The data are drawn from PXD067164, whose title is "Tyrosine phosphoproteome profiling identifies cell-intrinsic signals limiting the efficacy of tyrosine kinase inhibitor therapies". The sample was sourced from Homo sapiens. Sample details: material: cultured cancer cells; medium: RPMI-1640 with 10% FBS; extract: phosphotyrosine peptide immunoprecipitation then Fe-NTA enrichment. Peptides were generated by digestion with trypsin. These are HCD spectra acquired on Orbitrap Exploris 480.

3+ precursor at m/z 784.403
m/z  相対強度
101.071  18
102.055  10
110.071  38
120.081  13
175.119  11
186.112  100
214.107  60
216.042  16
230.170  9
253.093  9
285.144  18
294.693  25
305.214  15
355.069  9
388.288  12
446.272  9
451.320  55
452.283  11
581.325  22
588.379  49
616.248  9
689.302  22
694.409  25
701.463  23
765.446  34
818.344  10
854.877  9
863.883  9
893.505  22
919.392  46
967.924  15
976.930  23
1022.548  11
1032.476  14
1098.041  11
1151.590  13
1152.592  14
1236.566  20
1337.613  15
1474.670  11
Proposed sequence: [TMTpro]-FELAQEEY[Phospho]QQLHK[TMTpro]
Est. probability: 99%
Formula: C91[13C]14H162N21[15N]4O33P
Monoisotopic mass: 2350.1856 Da
Share of listed intensity explained: 48%
Cleavages seen: 10 of 12
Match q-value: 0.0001
Protein: Protein WWC3 (WWC3, Q9ULE0)
Protein positions: 174-186
Protein's organism: Homo sapiens
Observed mass: 2350.187 Da
Residues the ladder does not order: Y8-Q10
Peak labels:
451.320	y1+
588.379	y2+
110.071	immonium H
765.446	b4+
294.693	y2++
694.409	b3+
701.463	y3+
893.505	b5+
581.325	b2+
101.071	immonium Q
216.042	immonium Y(ph)
305.214	cleaved tag
1152.592	b7+ 13C
1151.590	b7+
120.081	immonium F
452.283	b1+
1022.548	b6+
102.055	immonium E